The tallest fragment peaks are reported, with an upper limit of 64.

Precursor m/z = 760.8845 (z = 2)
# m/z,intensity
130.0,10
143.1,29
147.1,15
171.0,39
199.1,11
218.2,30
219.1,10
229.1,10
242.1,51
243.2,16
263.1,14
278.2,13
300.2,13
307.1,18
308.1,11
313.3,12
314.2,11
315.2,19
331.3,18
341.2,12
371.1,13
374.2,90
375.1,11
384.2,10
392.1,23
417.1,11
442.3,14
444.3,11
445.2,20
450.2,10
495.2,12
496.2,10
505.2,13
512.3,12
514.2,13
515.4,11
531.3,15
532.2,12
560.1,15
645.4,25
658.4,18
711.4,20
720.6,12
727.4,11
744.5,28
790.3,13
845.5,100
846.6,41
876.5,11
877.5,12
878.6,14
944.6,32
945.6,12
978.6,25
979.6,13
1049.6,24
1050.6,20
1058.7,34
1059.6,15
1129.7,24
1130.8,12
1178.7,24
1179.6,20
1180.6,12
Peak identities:
147.1 y1 +K
218.2 y2 +A
331.3 y3 +L
444.3 y4 +L
531.3 y5 +S
645.4 y6 +N
744.5 y7 +V
845.5 y8 +T
944.6 y9 +V
1058.7 y10 +N
1129.7 y11 +A
392.1 b3 +EDM[Oxidation]
876.5 b8
313.3 y3-H2O
727.4 y7-NH3
374.2 b3-H2O
445.2 b4-H2O
560.1 b5-NH3
658.4 b6-H2O
375.1 b3-H2O+i
846.6 y8+i
945.6 y9+i
1059.6 y10+i
1130.8 y11+i
Best hit: EDM[Oxidation]ANVTVNSLLAK (very high)
Elemental formula: C63H109N17O24S
Intensity explained: 49%
Cleavages seen: 11 of 13
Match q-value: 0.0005
Residues whose order the peaks leave open: E1-M3

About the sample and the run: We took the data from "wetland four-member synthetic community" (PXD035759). The sample: organism: Ruminiclostridium cellulolyticum + Desulfovibrio vulgaris + Methanospirillum hungatei + Methanosaeta concilii; strain: H10 + Hildenborough + JF-1 + GP6; material: cells (quad-culture cell pellet); medium: modified VM medium with 10 g/L cellulose. The proteins underwent trypsin digestion. The peptide ions were fragmented by HCD; the mass spectrometer was LTQ Orbitrap Elite. Fragment m/z values are accurate only to about 0.5.